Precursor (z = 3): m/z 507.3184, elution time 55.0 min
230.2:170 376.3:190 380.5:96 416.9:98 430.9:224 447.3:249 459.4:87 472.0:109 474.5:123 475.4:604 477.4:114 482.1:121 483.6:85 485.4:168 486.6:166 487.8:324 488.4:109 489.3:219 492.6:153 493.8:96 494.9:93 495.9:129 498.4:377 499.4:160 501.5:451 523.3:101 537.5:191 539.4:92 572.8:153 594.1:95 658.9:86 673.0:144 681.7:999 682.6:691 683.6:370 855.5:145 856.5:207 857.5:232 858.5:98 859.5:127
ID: (+229.16)-K(+229.16)SGENVAK(+229.16)
Est. probability: 95%
Other possibilities: none found
Chemical formula: C58[13C]12H121N14[15N]3O19; Calculated mass: 1518.9338 Da; Protein: Small ribosomal subunit protein mS39 (PTCD3, Q96EY7); Residues: 111-118; Species: Homo sapiens
Matched peaks:
- 376.3: y1
- 447.3: y2
- 430.9: b4++
- 487.8: b5++
- 537.5: b6++
- 572.8: b7++
- 501.5: precursor-H2O+++

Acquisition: The sample comes from Homo sapiens. Protease for the digest: trypsin. Fragment spectra were generated by CID and measured on Orbitrap Fusion. Fragments were measured at unit resolution, so match them within 0.5 m/z.